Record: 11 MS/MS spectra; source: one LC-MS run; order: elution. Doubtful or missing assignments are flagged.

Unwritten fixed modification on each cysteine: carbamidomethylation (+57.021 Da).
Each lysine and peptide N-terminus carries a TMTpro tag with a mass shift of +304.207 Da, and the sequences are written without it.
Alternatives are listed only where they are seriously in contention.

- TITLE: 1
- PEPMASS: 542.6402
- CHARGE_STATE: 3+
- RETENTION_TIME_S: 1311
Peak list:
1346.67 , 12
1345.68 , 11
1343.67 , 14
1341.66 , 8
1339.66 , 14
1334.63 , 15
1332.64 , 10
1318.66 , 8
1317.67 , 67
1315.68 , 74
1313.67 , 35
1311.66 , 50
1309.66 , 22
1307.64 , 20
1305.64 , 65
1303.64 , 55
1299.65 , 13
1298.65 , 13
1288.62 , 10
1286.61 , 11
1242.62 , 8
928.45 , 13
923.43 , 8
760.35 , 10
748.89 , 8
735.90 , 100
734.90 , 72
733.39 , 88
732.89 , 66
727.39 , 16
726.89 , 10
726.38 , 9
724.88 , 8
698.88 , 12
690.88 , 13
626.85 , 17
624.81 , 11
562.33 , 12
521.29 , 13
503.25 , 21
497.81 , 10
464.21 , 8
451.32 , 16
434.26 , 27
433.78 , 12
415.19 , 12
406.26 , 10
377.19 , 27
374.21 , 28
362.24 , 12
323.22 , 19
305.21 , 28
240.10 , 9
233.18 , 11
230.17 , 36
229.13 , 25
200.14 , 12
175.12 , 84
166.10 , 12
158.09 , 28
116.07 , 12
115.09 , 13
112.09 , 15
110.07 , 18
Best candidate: EKQEEQAR (confident, 99%)
Formula: C56[13C]14H118N16[15N]4O23
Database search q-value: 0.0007
Protein match: Laminin subunit beta-1 (LAMB1, P07942)
Location: 1369-1376
Organism: Homo sapiens
Marked peaks: {"112.09": "imm. R-NH3", "158.09": "y1-NH3", "175.12": "y1", "229.13": "y2-NH3", "305.21": "cleaved tag", "374.21": "y3", "406.26": "a1", "433.78": "b2++", "434.26": "b1", "497.81": "b3++", "503.25": "y4", "562.33": "b4++", "626.85": "b5++", "690.88": "b6++", "760.35": "y6"}

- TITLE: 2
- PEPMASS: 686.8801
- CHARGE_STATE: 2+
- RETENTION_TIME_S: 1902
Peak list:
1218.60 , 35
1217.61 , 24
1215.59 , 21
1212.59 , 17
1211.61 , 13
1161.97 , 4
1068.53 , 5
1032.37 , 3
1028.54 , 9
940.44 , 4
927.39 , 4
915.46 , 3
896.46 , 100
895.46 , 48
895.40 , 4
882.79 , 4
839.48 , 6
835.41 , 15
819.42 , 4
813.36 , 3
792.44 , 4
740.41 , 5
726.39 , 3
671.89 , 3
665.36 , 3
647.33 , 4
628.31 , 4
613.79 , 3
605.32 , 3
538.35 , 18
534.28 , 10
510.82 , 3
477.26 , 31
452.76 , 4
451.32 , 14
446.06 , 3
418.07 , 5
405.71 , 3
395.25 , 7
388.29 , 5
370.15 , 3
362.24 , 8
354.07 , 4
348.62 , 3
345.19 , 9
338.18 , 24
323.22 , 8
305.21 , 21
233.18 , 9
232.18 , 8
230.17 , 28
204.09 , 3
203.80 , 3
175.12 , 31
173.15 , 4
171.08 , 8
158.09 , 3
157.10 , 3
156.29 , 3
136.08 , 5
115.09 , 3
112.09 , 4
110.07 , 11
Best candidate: GGDVSDSK (likely, 65%)
Marked peaks: {"305.21": "cleaved tag", "362.24": "b1", "451.32": "y1", "534.28": "b3", "538.35": "y2", "740.41": "y4", "835.41": "b6", "839.48": "y5"}

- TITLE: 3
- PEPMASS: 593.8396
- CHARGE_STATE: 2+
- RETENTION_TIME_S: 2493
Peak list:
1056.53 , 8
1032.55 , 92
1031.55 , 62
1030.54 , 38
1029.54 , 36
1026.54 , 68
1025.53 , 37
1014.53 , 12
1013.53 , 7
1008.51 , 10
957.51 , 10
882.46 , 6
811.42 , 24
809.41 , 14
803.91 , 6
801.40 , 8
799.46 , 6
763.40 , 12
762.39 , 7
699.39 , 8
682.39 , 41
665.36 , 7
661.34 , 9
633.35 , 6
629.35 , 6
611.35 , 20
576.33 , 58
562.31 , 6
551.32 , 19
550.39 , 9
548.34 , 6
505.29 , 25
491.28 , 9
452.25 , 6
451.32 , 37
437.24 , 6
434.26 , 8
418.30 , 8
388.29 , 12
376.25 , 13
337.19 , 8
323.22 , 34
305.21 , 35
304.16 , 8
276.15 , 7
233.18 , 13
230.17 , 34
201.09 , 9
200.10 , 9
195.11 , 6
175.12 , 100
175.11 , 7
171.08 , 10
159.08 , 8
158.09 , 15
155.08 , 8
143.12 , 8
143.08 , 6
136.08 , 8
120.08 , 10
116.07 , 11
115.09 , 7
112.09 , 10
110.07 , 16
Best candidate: AEAPPLER (confident, 98%)
Formula: C46[13C]7H88N12[15N]2O16
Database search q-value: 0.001
Protein match: Interferon-inducible double-stranded RNA-dependent protein kinase activator A (PRKRA, O75569)
Location: 8-15
Organism: Homo sapiens
Marked peaks: {"112.09": "imm. R-NH3", "158.09": "y1-NH3", "175.12": "y1", "304.16": "y2", "305.21": "cleaved tag", "376.25": "b1", "437.24": "int. PPLE", "505.29": "b2", "548.34": "a3", "576.33": "b3", "611.35": "y5", "665.36": "y6-NH3", "682.39": "y6"}

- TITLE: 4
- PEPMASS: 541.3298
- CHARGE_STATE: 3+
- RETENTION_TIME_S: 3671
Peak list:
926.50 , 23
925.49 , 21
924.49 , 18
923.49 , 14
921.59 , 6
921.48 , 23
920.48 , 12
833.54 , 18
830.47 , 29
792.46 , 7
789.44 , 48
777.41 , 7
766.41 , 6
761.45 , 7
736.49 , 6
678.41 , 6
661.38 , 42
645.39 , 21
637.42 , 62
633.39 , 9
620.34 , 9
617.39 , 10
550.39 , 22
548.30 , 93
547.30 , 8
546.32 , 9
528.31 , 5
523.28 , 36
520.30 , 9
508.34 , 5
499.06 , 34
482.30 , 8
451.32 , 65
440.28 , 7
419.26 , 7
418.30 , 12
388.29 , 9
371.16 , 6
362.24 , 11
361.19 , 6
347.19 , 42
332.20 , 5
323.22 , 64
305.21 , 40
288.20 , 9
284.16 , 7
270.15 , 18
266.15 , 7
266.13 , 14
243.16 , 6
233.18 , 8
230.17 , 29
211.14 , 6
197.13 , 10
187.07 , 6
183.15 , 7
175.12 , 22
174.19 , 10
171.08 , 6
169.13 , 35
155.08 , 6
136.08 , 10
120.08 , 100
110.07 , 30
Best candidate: GGEIQPVSVK (confident, 99%)
Formula: C60[13C]14H126N14[15N]4O21
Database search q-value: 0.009
Protein match: 10 kDa heat shock protein, mitochondrial (HSPE1, P61604)
Location: 57-66
Organism: Homo sapiens
Marked peaks: {"266.15": "int. PVS-H2O", "284.16": "int. PVS", "305.21": "cleaved tag", "362.24": "b1", "419.26": "b2", "451.32": "y1", "520.30": "a3", "548.30": "b3", "550.39": "y2", "633.39": "a4", "637.42": "y3", "661.38": "b4", "736.49": "y4", "761.45": "a5", "789.44": "b5", "833.54": "y5"}

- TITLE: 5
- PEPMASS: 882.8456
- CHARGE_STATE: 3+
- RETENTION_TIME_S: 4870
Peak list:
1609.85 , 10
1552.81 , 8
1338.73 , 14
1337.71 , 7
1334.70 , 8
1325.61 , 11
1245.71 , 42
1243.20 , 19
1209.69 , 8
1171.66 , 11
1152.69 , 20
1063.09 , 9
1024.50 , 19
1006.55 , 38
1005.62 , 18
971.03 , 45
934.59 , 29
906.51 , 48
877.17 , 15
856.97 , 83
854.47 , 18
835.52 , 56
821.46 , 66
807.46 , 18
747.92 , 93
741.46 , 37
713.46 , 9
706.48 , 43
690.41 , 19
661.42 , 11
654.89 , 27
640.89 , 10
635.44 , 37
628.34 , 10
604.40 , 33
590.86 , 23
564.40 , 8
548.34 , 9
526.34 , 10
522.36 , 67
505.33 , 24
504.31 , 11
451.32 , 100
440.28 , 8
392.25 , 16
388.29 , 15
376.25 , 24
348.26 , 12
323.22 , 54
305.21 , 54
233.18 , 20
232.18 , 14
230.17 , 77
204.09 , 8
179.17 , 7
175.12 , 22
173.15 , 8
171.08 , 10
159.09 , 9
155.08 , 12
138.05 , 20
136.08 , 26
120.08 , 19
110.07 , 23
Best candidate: AQTKEQADFAIEALAK (likely, 65%); else AQTKEQADFALEALAK (unlikely, 35%)
The sequence fits with Ile and with Leu.
Marked peaks (first sequence): {"120.08": "imm. F", "305.21": "cleaved tag", "348.26": "a1", "376.25": "b1", "451.32": "y1", "504.31": "b2", "505.33": "y2-NH3", "522.36": "y2", "635.44": "y3", "690.41": "int. KEQ", "706.48": "y4", "835.52": "y5", "877.17": "p-NH3+++", "906.51": "b11++", "971.03": "b12++", "1006.55": "b13++", "1063.09": "b14++"}

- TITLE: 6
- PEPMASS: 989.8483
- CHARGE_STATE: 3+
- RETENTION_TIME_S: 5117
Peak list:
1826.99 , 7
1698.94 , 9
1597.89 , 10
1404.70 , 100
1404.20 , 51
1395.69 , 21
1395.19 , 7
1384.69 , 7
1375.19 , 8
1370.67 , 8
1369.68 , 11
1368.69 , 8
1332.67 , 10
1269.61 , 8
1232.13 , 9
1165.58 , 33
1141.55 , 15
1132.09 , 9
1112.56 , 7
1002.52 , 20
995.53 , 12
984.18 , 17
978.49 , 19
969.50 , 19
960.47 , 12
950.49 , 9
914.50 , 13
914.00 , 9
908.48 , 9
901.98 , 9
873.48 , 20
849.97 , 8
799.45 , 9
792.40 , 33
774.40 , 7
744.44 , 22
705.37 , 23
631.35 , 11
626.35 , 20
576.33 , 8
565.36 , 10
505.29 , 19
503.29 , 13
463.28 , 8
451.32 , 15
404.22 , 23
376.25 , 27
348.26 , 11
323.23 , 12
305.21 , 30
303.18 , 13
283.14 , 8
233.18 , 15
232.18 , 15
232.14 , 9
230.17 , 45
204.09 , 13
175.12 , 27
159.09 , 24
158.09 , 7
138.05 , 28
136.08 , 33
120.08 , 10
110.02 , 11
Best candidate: AEAESWYQTKYEELQVTAGR (confident, 99%)
Formula: C120[13C]14H205N29[15N]4O42
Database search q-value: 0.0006
Marked peaks: {"136.08": "imm. Y", "158.09": "y1-NH3", "159.09": "imm. W", "175.12": "y1", "232.14": "y2", "303.18": "y3", "305.21": "cleaved tag", "348.26": "a1", "376.25": "b1", "404.22": "y4", "503.29": "y5", "505.29": "b2", "576.33": "b3", "631.35": "y6", "705.37": "b4", "744.44": "y7", "774.40": "b5-H2O", "792.40": "b5", "799.45": "y11++", "849.97": "y12++", "873.48": "y8", "901.98": "b10++", "914.00": "y13++", "914.50": "y13++ M+1", "950.49": "a6", "960.47": "b6-H2O", "978.49": "b6", "984.18": "p-NH3+++", "995.53": "y14++", "1002.52": "y9", "1112.56": "b13++", "1132.09": "y16++", "1141.55": "b7", "1165.58": "y10", "1232.13": "y18++", "1269.61": "b8", "1368.69": "b18++", "1597.89": "y11", "1698.94": "y12", "1826.99": "y13"}

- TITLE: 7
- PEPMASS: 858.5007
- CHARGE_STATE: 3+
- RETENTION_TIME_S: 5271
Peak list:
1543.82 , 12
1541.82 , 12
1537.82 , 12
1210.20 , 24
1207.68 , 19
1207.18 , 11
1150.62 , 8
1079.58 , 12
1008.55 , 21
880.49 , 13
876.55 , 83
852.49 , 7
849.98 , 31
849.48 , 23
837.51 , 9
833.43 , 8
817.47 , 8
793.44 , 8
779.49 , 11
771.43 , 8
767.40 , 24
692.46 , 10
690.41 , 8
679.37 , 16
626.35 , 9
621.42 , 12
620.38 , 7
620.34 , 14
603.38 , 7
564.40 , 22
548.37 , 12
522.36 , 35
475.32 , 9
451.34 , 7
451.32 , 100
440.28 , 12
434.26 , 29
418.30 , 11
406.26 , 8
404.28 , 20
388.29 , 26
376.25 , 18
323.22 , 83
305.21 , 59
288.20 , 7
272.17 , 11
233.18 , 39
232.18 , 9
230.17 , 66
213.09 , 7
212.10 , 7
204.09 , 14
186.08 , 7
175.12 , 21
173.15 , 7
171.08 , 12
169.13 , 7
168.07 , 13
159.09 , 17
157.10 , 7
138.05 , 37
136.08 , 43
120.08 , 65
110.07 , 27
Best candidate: EWFLQAAKDPSAVAK (confident, 99%)
Formula: C101[13C]21H192N22[15N]6O31
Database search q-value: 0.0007
Protein match: Glucose-6-phosphate isomerase (GPI, P06744)
Location: 227-241
Organism: Homo sapiens
Marked peaks: {"120.08": "imm. F", "159.09": "imm. W", "305.21": "cleaved tag", "406.26": "a1", "434.26": "b1", "451.32": "y1", "522.36": "y2", "620.34": "b2", "621.42": "y3", "690.41": "int. AAKD", "692.46": "y4", "767.40": "b3", "779.49": "y5", "849.48": "b9++", "849.98": "b9++ M+1", "852.49": "p-H2O+++", "876.55": "y6", "880.49": "b4", "1008.55": "b5", "1079.58": "b6", "1150.62": "b7"}

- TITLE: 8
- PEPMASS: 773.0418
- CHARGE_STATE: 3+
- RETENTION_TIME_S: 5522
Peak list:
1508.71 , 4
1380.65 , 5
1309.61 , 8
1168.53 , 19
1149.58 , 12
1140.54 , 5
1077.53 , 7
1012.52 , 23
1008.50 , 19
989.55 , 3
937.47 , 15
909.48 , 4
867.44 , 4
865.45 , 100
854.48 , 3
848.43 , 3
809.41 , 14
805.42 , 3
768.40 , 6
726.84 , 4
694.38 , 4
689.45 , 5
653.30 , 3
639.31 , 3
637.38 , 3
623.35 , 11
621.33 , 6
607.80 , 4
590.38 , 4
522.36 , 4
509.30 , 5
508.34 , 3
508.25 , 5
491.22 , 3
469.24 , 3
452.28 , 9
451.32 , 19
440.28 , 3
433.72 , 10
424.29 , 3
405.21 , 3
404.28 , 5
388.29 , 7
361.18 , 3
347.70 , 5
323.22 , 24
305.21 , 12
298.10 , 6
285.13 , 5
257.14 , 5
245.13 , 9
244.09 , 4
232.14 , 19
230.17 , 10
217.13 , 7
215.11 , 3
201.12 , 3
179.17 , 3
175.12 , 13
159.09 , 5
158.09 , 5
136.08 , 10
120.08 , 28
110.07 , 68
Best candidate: FGNADGAACHFPFIFEGR (confident, 99%)
Formula: C100[13C]7H150N26[15N]2O28S
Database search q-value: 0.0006
Protein match: Matrix metalloproteinase-9 (MMP9, P14780)
Location: 222-239
Organism: Homo sapiens
Marked peaks: {"110.07": "imm. H", "120.08": "imm. F", "158.09": "y1-NH3", "175.12": "y1", "215.11": "y2-NH3", "217.13": "int. FP-CO", "232.14": "y2", "244.09": "int. ADG", "245.13": "int. FP", "257.14": "int. HF-CO", "285.13": "int. HF", "298.10": "int. CH", "305.21": "cleaved tag", "361.18": "y3", "424.29": "a1", "452.28": "b1", "491.22": "y4-NH3", "508.25": "y4", "509.30": "b2", "621.33": "y5", "623.35": "b3", "653.30": "b10++", "694.38": "b4", "726.84": "b11++", "768.40": "y6", "809.41": "b5", "865.45": "y7", "909.48": "a7", "937.47": "b7", "1008.50": "b8", "1012.52": "y8", "1140.54": "a9", "1149.58": "y9", "1168.53": "b9", "1309.61": "y10", "1380.65": "y11", "1508.71": "y13"}

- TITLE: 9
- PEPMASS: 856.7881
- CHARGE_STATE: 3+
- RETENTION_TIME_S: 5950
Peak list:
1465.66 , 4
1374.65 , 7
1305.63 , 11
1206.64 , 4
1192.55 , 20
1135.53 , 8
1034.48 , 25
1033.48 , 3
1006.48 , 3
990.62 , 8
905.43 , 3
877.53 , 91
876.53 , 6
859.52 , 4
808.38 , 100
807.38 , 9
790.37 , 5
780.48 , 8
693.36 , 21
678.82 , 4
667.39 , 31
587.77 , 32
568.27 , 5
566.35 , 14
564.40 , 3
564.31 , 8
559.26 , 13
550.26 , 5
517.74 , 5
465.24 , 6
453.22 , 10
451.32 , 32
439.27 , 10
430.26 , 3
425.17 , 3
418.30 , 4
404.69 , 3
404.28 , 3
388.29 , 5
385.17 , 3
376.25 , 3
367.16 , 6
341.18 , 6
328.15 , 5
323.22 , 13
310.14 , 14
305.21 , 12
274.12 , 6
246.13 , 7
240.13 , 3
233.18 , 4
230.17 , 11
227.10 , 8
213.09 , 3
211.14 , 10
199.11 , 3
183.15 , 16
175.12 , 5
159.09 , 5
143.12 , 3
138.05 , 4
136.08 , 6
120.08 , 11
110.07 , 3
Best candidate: CVEDPETGLCLLPLTDK (confident, 99%)
Formula: C99[13C]14H188N22[15N]4O36S2
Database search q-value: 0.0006
Protein match: Plectin (PLEC, Q15149)
Location: 3008-3024
Organism: Homo sapiens
Marked peaks: {"183.15": "int. LP-CO", "199.11": "int. PE-CO", "211.14": "int. LP", "213.09": "int. DP", "227.10": "int. PE", "246.13": "int. LC-CO", "274.12": "int. LC", "305.21": "cleaved tag", "310.14": "int. PET-H2O", "328.15": "int. PET", "385.17": "int. PETG", "430.26": "y5-H2O++", "439.27": "y5++", "451.32": "y1", "465.24": "b1", "564.31": "b2", "566.35": "y2", "667.39": "y3", "693.36": "b3", "780.48": "y4", "790.37": "b4-H2O", "808.38": "b4", "859.52": "y5-H2O", "877.53": "y5", "905.43": "b5", "990.62": "y6", "1006.48": "a6", "1034.48": "b6", "1135.53": "b7", "1192.55": "b8", "1305.63": "b9", "1465.66": "b10"}

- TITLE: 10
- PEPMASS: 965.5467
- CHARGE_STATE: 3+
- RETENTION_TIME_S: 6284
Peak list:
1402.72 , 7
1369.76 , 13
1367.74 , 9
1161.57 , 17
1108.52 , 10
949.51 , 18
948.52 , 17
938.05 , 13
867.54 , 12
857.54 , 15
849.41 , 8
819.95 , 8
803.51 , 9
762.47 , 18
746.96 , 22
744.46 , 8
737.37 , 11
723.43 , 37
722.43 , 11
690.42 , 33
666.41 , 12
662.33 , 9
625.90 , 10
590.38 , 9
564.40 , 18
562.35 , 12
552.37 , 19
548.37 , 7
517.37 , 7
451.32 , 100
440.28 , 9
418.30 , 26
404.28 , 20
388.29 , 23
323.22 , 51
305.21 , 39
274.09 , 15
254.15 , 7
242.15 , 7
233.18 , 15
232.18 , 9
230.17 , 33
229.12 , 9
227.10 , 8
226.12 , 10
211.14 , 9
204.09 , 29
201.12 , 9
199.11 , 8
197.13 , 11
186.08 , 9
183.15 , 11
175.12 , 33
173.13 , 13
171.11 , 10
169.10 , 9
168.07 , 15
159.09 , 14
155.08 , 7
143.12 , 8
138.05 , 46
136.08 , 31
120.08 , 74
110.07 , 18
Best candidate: LKSLEAEILQLQEELASSER (probable, 90%)
Formula: C114[13C]14H218N28[15N]4O42
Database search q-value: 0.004
Protein match: Myosin-10 (MYH10, P35580)
Location: 1682-1701
Organism: Homo sapiens
Marked peaks: {"175.12": "y1", "305.21": "cleaved tag", "418.30": "b1", "590.38": "b5++", "625.90": "b6++", "690.42": "b7++", "746.96": "b8++", "803.51": "b9++", "867.54": "b10++", "1161.57": "y10", "1402.72": "y12"}

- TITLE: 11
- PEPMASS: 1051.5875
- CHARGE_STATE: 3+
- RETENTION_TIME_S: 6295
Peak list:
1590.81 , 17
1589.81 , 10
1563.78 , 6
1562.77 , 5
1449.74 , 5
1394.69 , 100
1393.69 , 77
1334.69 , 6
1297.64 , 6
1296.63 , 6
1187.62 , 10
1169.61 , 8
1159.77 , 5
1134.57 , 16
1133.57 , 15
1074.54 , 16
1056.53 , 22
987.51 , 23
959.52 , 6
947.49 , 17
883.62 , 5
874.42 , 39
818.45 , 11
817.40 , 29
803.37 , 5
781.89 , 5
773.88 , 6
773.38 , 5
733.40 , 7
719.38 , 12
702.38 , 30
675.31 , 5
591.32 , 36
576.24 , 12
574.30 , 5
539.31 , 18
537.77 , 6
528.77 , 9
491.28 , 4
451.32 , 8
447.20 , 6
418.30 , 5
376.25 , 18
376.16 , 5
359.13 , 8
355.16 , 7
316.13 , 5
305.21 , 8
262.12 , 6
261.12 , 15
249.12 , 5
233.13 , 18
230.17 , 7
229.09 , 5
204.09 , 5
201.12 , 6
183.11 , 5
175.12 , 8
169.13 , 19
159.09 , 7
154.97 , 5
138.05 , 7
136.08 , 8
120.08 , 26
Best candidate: ADLEM(+15.99)QIESLTEELAYLKK (probable, 90%)
Formula: C122[13C]21H237N25[15N]6O44S
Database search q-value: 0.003
Protein match: Keratin, type I cytoskeletal 10 (KRT10, P13645)
Location: 267-285
Organism: Homo sapiens
Marked peaks: {"136.08": "imm. Y", "305.21": "cleaved tag", "376.25": "b1", "451.32": "y1", "491.28": "b2", "733.40": "b4", "883.62": "y2", "1159.77": "y4"}

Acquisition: This sample is of Homo sapiens origin. Cleavage enzyme: trypsin. Spectra from Orbitrap Exploris 480, fragmentation method HCD.